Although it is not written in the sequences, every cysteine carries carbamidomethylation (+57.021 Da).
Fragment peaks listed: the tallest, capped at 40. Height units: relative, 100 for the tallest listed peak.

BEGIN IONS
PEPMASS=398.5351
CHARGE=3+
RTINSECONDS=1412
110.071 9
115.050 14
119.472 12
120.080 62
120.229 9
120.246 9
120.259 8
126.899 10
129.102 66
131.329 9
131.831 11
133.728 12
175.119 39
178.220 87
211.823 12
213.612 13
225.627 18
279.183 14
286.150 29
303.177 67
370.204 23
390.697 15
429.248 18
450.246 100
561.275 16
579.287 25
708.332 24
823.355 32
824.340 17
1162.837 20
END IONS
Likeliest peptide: KK[GG]DEEFQR (very likely); K[GG]KDEEFQR (long shot)
PTMs: a diglycine remnant of ubiquitin on K2
Elemental formula: C50H80N16O18
Calculated mass: 1192.5836 Da
Precursor error: -0.1 ppm
Matched intensity: 51%
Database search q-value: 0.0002
Protein: Putative divalent cation/proton antiporter TMEM165 (TMEM165, Q9HC07)
Organism: Homo sapiens
Peak assignments (first sequence):
  120.080 imm(F)
  175.119 y1
  225.627 y3++
  286.150 y2-NH3
  303.177 y2
  450.246 y3
  561.275 y4-H2O
  579.287 y4
  708.332 y5
  823.355 y6

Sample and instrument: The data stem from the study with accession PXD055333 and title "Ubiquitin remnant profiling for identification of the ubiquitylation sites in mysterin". The specimen is from Homo sapiens. The sample: strain: HEK293T; material: cells; genotype: mysterin RZ finger mutant (H4509A) overexpression; extract: K-ε-GG ubiquitin remnant peptide enrichment. For digestion, trypsin was used. The peptide ions were fragmented by HCD; the mass spectrometer was Orbitrap Fusion Lumos.